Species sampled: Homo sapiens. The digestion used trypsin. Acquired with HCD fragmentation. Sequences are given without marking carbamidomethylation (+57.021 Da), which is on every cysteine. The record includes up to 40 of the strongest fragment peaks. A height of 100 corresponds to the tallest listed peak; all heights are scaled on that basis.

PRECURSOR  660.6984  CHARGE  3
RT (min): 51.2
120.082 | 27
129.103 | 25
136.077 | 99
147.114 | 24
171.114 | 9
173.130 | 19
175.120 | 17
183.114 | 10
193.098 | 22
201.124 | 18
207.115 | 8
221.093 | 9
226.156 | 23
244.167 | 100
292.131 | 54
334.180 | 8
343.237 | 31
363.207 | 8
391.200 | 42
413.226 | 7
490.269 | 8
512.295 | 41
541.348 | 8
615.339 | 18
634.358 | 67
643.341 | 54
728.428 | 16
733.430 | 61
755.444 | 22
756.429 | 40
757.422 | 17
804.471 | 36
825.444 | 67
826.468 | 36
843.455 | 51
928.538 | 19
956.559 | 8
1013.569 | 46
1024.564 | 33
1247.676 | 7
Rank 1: RIGQGMLSIGYAVYQVPK (confidence 0.99)
PTMs: none
Chemical formula: C90H146N24O24S
Calculated mass: 1979.0663 Da
Bonds covered: 12 of 17
Protein match: Calpain-8 (CAPN8, A6NHC0)
Residues: 423-440
Protein's organism: Homo sapiens
Peak assignments:
120.082 | 27 ?
129.103 | 25 y1-H2O
136.077 | 99 imm(Y)
147.114 | 24 y1
171.114 | 9 internal-IG
173.130 | 19 internal-LS-CO
175.120 | 17 ?
183.114 | 10 internal-LS-H2O
193.098 | 22 internal-GY-CO
201.124 | 18 internal-LS
207.115 | 8 ?
221.093 | 9 internal-GY
226.156 | 23 y2-H2O
244.167 | 100 y2
292.131 | 54 internal-YQ
334.180 | 8 internal-IGY
343.237 | 31 y3
363.207 | 8 ?
391.200 | 42 internal-VYQ
413.226 | 7 b8-H2O^2
490.269 | 8 internal-VYQV
512.295 | 41 b5
541.348 | 8 ?
615.339 | 18 b12-H2O^2
634.358 | 67 y5
643.341 | 54 b6
728.428 | 16 a7
733.430 | 61 y6
755.444 | 22 ?
756.429 | 40 b7
757.422 | 17 ?
804.471 | 36 y7
825.444 | 67 b8-H2O
826.468 | 36 ?
843.455 | 51 b8
928.538 | 19 ?
956.559 | 8 b9
1013.569 | 46 b10
1024.564 | 33 y9
1247.676 | 7 b12